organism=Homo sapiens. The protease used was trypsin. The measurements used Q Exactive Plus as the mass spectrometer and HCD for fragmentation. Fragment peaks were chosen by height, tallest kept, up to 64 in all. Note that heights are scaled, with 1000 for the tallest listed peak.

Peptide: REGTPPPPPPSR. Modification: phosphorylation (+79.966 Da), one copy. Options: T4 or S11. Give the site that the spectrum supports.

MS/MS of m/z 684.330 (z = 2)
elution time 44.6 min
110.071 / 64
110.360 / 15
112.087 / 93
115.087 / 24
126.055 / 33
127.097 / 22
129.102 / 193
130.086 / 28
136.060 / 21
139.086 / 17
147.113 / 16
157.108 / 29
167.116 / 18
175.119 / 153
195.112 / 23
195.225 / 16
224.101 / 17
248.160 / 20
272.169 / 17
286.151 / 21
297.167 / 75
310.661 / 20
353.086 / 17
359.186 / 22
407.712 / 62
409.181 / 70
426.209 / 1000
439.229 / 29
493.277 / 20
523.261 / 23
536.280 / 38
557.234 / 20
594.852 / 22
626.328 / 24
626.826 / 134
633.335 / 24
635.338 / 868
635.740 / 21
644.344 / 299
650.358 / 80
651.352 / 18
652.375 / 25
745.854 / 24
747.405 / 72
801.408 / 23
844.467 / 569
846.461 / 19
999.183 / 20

The site turns out to be T4: REGT[Phospho]PPPPPPSR. A fit to y6 at 650.358, y7 at 747.405 and y8 at 844.467 is obtained with T4 and not with S11.

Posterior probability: 99%
Ion assignments: y1 at 175.119, y6 at 650.358, y7 at 747.405, y8 at 844.467, b2 at 286.151, y1-H2O at 157.108, y4-NH3 at 439.229, y5-NH3 at 536.280, y6-NH3 at 633.335, b4-H3PO4 at 426.209, b5-H3PO4 at 523.261, b6-H3PO4 2+ at 310.661, b7-H3PO4 2+ at 359.186, b8-H3PO4 2+ at 407.712, parent-H3PO4 2+ at 635.338, int. PP-CO at 167.116, int. PP at 195.112, immonium R-NH3 at 112.087